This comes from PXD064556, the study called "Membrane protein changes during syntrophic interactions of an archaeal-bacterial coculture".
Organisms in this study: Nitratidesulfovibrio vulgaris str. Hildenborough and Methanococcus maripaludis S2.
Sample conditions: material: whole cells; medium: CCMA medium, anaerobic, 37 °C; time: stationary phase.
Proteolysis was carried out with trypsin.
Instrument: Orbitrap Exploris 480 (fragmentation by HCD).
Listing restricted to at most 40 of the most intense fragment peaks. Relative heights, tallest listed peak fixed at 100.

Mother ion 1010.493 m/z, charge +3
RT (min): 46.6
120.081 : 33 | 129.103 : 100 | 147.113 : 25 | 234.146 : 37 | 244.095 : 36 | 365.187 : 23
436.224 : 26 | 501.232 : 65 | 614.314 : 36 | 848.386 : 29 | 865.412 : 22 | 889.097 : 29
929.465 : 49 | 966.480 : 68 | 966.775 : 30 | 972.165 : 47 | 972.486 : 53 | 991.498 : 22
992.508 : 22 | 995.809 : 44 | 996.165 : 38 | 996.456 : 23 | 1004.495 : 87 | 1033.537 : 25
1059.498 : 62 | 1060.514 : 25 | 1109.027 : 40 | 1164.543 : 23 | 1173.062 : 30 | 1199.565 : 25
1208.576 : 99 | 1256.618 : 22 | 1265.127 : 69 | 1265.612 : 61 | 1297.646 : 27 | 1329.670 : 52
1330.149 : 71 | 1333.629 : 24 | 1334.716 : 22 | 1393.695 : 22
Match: DQKEIAQVGTISANSDSTIGNIIAEAMSK and a potassium ion in place of a proton (+37.956 Da), position not fixed by the fragments (low, 40%)
Identified fragments:
mz,ion
129.103,y1-H2O
147.113,y1
234.146,y2
244.095,b2
365.187,y3
436.224,y4
501.232,b4
614.314,b5
848.386,b16++
929.465,y27+++
1004.495,precursor-H2O+++
1033.537,y10
1059.498,y21++
1109.027,y22++
1164.543,y23-NH3++
1173.062,y23++
1199.565,y24-H2O++
1208.576,y24++
1256.618,y25-NH3++
1265.127,y25++
1334.716,y13
1393.695,y27++